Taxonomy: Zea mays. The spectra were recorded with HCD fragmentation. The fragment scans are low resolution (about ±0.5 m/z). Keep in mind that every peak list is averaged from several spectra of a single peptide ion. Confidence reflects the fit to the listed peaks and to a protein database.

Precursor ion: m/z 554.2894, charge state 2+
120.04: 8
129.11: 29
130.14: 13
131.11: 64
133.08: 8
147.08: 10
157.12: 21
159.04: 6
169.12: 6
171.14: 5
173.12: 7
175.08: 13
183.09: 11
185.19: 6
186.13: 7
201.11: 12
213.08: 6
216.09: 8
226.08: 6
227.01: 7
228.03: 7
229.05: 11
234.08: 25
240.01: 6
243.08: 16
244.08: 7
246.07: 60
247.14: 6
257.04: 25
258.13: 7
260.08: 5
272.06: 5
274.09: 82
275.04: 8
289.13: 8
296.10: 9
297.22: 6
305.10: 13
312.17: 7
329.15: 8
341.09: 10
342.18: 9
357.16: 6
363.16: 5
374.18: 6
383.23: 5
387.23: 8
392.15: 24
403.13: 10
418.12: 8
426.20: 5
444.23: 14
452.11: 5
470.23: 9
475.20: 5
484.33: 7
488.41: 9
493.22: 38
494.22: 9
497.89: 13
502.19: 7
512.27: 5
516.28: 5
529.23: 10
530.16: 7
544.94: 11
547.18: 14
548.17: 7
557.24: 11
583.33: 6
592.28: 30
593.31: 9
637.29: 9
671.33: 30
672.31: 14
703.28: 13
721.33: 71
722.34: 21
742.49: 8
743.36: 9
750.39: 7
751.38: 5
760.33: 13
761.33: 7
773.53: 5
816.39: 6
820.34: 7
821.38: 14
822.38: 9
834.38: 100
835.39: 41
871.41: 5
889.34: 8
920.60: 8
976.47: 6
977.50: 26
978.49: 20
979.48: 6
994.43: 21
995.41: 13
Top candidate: LC(+57.02)IEVTSASK (near certain)
Mods: carbamidomethylation on C2
Cleavages seen: 9 of 9
Ion assignments: y1 at 147.08; y2 at 234.08; y3 at 305.10; y4 at 392.15; y5 at 493.22; y6 at 592.28; y7 at 721.33; y8 at 834.38; y9 at 994.43; y9 2+ at 497.89; b2 at 274.09; b3 at 387.23; b4 at 516.28; y1-H2O at 129.11; y2-H2O at 216.09; y4-H2O at 374.18; y5-H2O at 475.20; y7-H2O at 703.28; y8-H2O at 816.39; y9-H2O at 976.47; a2 at 246.07; y5 M+1 at 494.22; y6 M+1 at 593.31; y7 M+1 at 722.34; y8 M+1 at 835.39; y9 M+1 at 995.41